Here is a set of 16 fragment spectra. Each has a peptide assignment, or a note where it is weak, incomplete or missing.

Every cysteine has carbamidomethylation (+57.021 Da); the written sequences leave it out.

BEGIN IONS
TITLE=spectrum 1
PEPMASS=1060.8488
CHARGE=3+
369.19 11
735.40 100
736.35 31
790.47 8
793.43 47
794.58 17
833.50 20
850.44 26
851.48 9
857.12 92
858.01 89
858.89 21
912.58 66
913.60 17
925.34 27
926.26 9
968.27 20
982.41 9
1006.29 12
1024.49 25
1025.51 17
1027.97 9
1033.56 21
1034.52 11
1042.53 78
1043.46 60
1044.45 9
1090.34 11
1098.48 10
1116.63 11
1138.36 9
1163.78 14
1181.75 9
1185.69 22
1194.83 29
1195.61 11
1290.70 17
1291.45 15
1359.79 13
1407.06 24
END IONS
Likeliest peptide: WRDIVLTDVTCPSASDGDGADGVPVEVPPR
Confidence in the match: toss-up
Also possible: none
Fragment assignments: 793.43 [y7]; 1194.83 [b23++]; 1407.06 [b27++]; 1185.69 [b23-H2O++]; 1290.70 [y13-NH3]; 794.58 [y7 iso1]; 1359.79 [b11]; 1116.63 [b21++]; 369.19 [y3]; 1098.48 [b9]; 982.41 [b8-NH3 or y20-H2O++]; 1181.75 [b10-H2O]

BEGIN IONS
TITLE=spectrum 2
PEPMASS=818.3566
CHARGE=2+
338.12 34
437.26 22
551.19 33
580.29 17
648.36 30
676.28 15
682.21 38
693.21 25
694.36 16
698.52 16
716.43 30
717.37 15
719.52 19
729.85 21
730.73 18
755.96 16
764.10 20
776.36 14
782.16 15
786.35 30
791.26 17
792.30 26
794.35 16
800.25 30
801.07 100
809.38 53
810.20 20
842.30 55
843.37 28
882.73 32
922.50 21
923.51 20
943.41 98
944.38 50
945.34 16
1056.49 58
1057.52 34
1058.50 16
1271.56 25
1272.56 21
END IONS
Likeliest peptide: FGCSQLTCMNVYR
Confidence in the match: near certain
Also possible: none
Chemical formula: C68H106N20O21S3
Matched intensity: 56%
Backbone bonds with an ion: 9 of 12
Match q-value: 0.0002
Fragment assignments: 943.41 [y7]; 1056.49 [y8]; 842.30 [y6]; 809.38 [prec-H2O++]; 944.38 [y7 iso1]; 682.21 [y5]; 1057.52 [y8 iso1]; 338.12 [y2]; 551.19 [y4]; 716.43 [y11++]; 843.37 [y6 iso1]; 693.21 [b6]; 1271.56 [y10]; 437.26 [y3]; 1272.56 [y10 iso1]; 580.29 [b5]; 794.35 [b7]; 676.28 [b6-NH3]; 776.36 [b7-H2O]

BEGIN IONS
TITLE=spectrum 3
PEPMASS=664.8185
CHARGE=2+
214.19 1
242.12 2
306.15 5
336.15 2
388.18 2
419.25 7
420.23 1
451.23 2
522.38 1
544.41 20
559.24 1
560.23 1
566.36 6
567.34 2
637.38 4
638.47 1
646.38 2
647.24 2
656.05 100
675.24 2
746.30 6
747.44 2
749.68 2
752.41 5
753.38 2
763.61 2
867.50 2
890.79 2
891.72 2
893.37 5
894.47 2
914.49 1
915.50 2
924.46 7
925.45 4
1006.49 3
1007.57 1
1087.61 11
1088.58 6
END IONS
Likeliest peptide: QIYGDDAFIMR
Confidence in the match: near certain
Also possible: none
Chemical formula: C59H89N15O18S
Matched intensity: 89%
Backbone bonds with an ion: 8 of 10
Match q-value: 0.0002
Fragment assignments: 656.05 [prec-H2O++]; 544.41 [y9++]; 1087.61 [y9]; 419.25 [y3]; 924.46 [y8]; 746.30 [b7-NH3]; 1088.58 [y9 iso1]; 566.36 [y4]; 306.15 [y2]; 752.41 [y6]; 893.37 [b8-NH3]; 925.45 [y8 iso1]; 637.38 [y5]; 1006.49 [b9-NH3]; 753.38 [y6 iso1]; 867.50 [y7]; 894.47 [b8-NH3 iso1]; 388.18 [b3-NH3]; 567.34 [y4 iso1]; 747.44 [b7-NH3 iso1]; 214.19 [a2]; 1007.57 [b9-NH3 iso1]; 638.47 [y5 iso1]; 420.23 [y3 iso1]; 559.24 [b5-H2O]

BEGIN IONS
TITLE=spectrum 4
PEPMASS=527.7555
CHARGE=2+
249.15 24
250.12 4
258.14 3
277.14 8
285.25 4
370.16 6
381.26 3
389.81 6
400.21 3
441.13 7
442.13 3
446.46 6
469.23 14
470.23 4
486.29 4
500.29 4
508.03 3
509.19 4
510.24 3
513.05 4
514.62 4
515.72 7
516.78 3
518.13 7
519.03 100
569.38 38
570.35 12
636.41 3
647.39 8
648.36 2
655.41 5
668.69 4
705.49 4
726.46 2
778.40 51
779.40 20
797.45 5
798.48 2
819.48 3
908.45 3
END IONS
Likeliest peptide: YIMEHYAK
Confidence in the match: near certain
Also possible: none
Chemical formula: C49H71N11O13S
Matched intensity: 56%
Backbone bonds with an ion: 4 of 7
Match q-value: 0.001
Fragment assignments: 519.03 [prec-H2O++]; 778.40 [y6]; 249.15 [a2]; 779.40 [y6 iso1]; 277.14 [b2]; 647.39 [y5]; 500.29 [y4-H2O]; 908.45 [b7]; 819.48 [b6-H2O]; 381.26 [y3]; 648.36 [y5 iso1]

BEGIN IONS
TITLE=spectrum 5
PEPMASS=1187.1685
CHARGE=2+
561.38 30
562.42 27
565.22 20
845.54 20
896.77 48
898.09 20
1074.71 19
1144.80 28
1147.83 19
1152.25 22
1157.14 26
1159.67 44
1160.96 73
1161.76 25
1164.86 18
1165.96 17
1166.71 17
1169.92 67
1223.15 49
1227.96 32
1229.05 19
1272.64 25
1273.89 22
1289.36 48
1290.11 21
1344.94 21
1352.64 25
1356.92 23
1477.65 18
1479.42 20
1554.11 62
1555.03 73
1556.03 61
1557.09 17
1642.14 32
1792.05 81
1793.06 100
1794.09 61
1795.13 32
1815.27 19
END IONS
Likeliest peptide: SVLATSSSSPLALSDIALVLVSSR
Confidence in the match: toss-up
Also possible: none
Fragment assignments: 1555.03 [y15 iso1]; 1554.11 [y15]; 1159.67 [y11]; 561.38 [y5]; 1272.64 [y12]; 1815.27 [y18]

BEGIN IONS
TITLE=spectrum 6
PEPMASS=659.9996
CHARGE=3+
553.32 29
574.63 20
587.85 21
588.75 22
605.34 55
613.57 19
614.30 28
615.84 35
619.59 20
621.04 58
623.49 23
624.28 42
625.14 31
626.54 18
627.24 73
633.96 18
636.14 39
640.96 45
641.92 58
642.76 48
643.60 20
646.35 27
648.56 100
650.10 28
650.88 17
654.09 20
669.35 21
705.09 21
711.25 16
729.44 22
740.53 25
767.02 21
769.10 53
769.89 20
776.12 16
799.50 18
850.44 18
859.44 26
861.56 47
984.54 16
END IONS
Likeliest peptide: QQGQGAAKPQGQGQGQGQPK
Confidence in the match: very likely
Also possible: none
Chemical formula: C80H132N30O29
Matched intensity: 26%
Backbone bonds with an ion: 6 of 19
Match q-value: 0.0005
Fragment assignments: 605.34 [y12++]; 769.10 [b8 or y16++]; 861.56 [y18++]; 640.96 [b7]; 614.30 [y6]; 740.53 [y15++]; 669.35 [y13++]; 654.09 [prec-H2O+++]; 574.63 [y18+++]; 711.25 [b15++]

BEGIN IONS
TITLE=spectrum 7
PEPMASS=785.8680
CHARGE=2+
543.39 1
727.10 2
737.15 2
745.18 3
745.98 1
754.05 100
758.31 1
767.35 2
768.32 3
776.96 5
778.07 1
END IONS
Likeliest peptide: SAANREEYM(ox)ATVGR
Confidence in the match: toss-up
Also possible: none
Fragment assignments: 776.96 [prec-H2O++]

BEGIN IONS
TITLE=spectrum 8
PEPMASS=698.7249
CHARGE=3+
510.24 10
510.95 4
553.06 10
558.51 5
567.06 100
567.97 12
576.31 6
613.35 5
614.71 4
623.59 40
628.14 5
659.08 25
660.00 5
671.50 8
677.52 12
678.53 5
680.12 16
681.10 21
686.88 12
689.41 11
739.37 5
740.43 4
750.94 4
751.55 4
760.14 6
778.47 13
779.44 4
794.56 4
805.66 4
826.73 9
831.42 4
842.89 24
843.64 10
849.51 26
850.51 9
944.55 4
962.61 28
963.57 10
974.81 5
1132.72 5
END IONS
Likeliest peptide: KALHDVLQNIIATTSAEAAK
Confidence in the match: very likely
Also possible: none
Chemical formula: C91H156N26O30
Matched intensity: 63%
Backbone bonds with an ion: 6 of 19
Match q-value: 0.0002
Fragment assignments: 567.06 [b10++]; 623.59 [b11++]; 962.61 [y10]; 849.51 [y9]; 659.08 [b12++]; 778.47 [y8]; 677.52 [y7]; 510.24 [b9++]; 963.57 [y10 iso1]; 850.51 [y9 iso1]; 760.14 [b14++]; 576.31 [y6]; 1132.72 [b10]; 678.53 [y7 iso1]; 779.44 [y8 iso1]; 944.55 [y10-H2O]; 831.42 [y9-H2O]; 794.56 [b15-H2O++]

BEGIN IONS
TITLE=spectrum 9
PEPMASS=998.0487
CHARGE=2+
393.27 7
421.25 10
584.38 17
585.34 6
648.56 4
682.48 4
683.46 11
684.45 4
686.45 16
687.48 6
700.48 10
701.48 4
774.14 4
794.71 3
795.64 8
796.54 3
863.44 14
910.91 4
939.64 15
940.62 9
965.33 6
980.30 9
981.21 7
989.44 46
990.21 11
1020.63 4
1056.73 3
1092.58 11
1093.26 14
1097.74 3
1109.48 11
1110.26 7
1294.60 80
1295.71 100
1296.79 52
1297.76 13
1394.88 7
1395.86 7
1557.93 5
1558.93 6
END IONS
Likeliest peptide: QPLVYVPTGTPGVPSDLVR
Confidence in the match: very likely
Also possible: none
Chemical formula: C91H147N23O27
Matched intensity: 61%
Backbone bonds with an ion: 6 of 18
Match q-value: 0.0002
Fragment assignments: 1295.71 [y13]; 1296.79 [y13 iso1]; 989.44 [prec-H2O++]; 584.38 [b5-NH3]; 686.45 [y6]; 939.64 [y9]; 683.46 [b6-NH3]; 700.48 [b6]; 421.25 [b4-NH3]; 940.62 [y9 iso1]; 1395.86 [y14 iso1]; 1394.88 [y14]; 1558.93 [y15 iso1]; 687.48 [y6 iso1]; 585.34 [b5-NH3 iso1]; 1557.93 [y15]; 684.45 [b6-NH3 iso1]; 648.56 [y13++]; 682.48 [b6-H2O]; 701.48 [b6 iso1]; 1056.73 [b10]; 1097.74 [y11]

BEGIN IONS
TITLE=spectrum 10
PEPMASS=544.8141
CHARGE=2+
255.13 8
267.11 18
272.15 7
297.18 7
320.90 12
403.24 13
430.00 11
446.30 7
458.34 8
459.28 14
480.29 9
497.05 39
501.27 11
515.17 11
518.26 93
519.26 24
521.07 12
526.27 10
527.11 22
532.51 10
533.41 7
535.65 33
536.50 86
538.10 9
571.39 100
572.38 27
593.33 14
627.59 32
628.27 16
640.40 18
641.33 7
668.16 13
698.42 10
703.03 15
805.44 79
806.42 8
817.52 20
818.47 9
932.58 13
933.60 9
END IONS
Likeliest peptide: RFVDISVPR
Confidence in the match: near certain
Also possible: none
Chemical formula: C49H81N15O13
Matched intensity: 43%
Backbone bonds with an ion: 5 of 8
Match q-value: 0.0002
Fragment assignments: 571.39 [y5]; 518.26 [b4]; 535.65 [prec-H2O++]; 572.38 [y5 iso1]; 519.26 [b4 iso1]; 817.52 [b7]; 932.58 [y8]; 403.24 [b3]; 501.27 [b4-NH3]; 818.47 [b7 iso1]; 933.60 [y8 iso1]; 255.13 [y2-NH3]; 458.34 [y4]; 272.15 [y2]

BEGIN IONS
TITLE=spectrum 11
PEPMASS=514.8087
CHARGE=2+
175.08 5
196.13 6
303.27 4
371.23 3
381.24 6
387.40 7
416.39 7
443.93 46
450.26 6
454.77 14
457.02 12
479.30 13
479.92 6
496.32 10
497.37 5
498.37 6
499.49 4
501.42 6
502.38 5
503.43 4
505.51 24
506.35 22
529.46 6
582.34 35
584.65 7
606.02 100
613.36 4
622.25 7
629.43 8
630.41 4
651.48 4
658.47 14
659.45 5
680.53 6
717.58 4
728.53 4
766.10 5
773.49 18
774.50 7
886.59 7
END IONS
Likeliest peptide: AALDELLKR
Confidence in the match: near certain
Also possible: none
Chemical formula: C45H81N13O14
Matched intensity: 37%
Backbone bonds with an ion: 8 of 8
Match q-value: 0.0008
Fragment assignments: 443.93 [y7++]; 505.51 [prec-H2O++]; 773.49 [y6]; 658.47 [y5]; 479.30 [y8++]; 416.39 [y3]; 886.59 [y7]; 774.50 [y6 iso1]; 387.40 [y6++]; 529.46 [y4]; 659.45 [y5 iso1]; 175.08 [y1]; 613.36 [b6]; 303.27 [y2]; 371.23 [b4]

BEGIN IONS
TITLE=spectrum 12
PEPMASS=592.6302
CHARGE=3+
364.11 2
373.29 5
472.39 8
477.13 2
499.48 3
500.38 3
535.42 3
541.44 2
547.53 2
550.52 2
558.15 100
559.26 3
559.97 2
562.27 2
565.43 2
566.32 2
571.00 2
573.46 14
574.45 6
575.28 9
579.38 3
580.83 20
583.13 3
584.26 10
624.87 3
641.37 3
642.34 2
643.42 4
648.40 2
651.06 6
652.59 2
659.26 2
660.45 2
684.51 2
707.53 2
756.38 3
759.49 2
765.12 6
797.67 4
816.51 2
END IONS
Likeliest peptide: EKQAAMGEDGWTVVVR
Confidence in the match: near certain
Also possible: none
Chemical formula: C76H122N22O25S
Matched intensity: 18%
Backbone bonds with an ion: 7 of 15
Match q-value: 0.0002
Fragment assignments: 573.46 [y5]; 472.39 [y4]; 574.45 [y5 iso1]; 373.29 [y3]; 641.37 [b6-H2O]; 624.87 [y11++]; 759.49 [y6]; 816.51 [y7]; 660.45 [y12++]

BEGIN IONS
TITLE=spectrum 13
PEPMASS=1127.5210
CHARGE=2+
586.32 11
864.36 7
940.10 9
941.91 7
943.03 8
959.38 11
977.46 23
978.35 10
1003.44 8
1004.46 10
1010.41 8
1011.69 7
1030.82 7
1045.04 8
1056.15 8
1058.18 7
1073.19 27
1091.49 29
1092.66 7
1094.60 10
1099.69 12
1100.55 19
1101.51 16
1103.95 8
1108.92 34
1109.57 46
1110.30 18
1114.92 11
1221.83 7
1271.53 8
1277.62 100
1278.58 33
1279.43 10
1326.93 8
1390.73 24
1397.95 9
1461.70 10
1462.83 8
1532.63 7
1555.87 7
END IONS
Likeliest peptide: SM(ox)AADVMAALPSDEEVFADLR
Confidence in the match: toss-up
Also possible: SMAADVM(ox)AALPSDEEVFADLR, long shot
Fragment assignments (top candidate): 1277.62 [y11]; 1278.58 [y11 iso1]; 1390.73 [y12]; 977.46 [b10]; 959.38 [b10-H2O]; 978.35 [b10 iso1]; 1461.70 [y13]; 1010.41 [y19++]; 1462.83 [y13 iso1]; 864.36 [b9]; 1532.63 [y14]

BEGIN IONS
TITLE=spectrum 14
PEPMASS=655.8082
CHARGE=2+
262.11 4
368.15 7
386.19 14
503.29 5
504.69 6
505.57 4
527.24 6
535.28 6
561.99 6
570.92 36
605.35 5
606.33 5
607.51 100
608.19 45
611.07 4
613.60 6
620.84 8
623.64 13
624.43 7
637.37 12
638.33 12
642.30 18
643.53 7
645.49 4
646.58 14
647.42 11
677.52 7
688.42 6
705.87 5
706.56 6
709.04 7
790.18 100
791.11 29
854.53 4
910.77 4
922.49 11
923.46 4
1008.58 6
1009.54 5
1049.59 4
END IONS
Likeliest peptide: GIAM(ox)SM(ox)GQQLDK
Confidence in the match: near certain
Also possible: none
Chemical formula: C52H91N15O20S2
Matched intensity: 40%
Backbone bonds with an ion: 6 of 11
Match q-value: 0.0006
Fragment assignments: 790.18 [b8-H2O]; 570.92 [y10++]; 791.11 [b8-H2O iso1]; 646.58 [prec-H2O++]; 922.49 [y8]; 688.42 [y6]; 535.28 [y9++]; 605.35 [b6-H2O]; 503.29 [y4]; 1049.59 [b10]; 923.46 [y8 iso1]; 262.11 [y2]

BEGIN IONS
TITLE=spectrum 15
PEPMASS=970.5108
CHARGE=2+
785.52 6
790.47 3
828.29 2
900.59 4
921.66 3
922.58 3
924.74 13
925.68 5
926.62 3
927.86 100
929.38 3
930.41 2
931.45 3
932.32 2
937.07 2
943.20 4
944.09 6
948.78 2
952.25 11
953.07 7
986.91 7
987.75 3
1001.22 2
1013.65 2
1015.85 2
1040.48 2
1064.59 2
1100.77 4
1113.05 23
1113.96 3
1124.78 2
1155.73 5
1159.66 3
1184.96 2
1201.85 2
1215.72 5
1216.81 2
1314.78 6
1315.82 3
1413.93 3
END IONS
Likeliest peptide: LGDQLVVDSLDPVWEVR
Confidence in the match: near certain
Also possible: none
Chemical formula: C87H138N22O28
Matched intensity: 15%
Backbone bonds with an ion: 7 of 16
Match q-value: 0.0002
Fragment assignments: 1314.78 [y11]; 785.52 [y6]; 1215.72 [y10]; 1155.73 [b11]; 900.59 [y7]; 1100.77 [y9]; 1315.82 [y11 iso1]; 1413.93 [y12]; 1216.81 [y10 iso1]; 1013.65 [y8]

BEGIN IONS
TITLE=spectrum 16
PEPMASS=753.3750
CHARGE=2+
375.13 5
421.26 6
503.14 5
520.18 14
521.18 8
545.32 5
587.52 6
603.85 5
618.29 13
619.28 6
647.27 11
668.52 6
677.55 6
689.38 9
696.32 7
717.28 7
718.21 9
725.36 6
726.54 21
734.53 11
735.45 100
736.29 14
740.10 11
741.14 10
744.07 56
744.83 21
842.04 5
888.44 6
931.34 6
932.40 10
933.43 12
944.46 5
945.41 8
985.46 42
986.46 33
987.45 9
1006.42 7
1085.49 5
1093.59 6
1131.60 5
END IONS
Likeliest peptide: VAELSGM(ox)LAGWEAR
Confidence in the match: near certain
Also possible: none
Chemical formula: C65H104N18O21S
Matched intensity: 27%
Backbone bonds with an ion: 8 of 13
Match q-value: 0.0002
Fragment assignments: 744.07 [prec-H2O++]; 618.29 [y5]; 932.40 [y8-NH3]; 689.38 [y6]; 945.41 [b10]; 1006.42 [y9]; 668.52 [y12++]; 888.44 [b9]; 619.28 [y5 iso1]; 1093.59 [y10]; 931.34 [y8-H2O]; 603.85 [y11++]; 375.13 [y3]; 1131.60 [b11]

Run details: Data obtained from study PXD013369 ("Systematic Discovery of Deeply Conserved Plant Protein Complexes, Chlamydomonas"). Sampled organism(s): Chlamydomonas reinhardtii. Co-fractionation mass spectrometry (CF-MS) of Chlamydomonas reinhardtii native protein extracts, used to find conserved plant protein complexes. Whole-organism extract of strain UTEX 90 was separated by size exclusion and by ion exchange chromatography. An attempted nuclear extract of the cell-wall-less strain UTEX 2337 was separated by size exclusion. Each fraction was analysed by LC-MS/MS. Native lysis (liquid N2 grinding, freeze-thaw, NP40 buffer, sonication) or CelLytic PN nuclear extraction; SEC (BioSep-SEC-s4000) or mixed-bed ion exchange (PolyWAX-PolyWAX-PolyCAT); trypsin digestion (SP3 or in solution); C18 desalting; 75 min topspeed CID LC-MS/MS on Orbitrap Fusion or Fusion Lumos. Digestion protease: trypsin. MS2 resolution: low (0.5 m/z tolerance).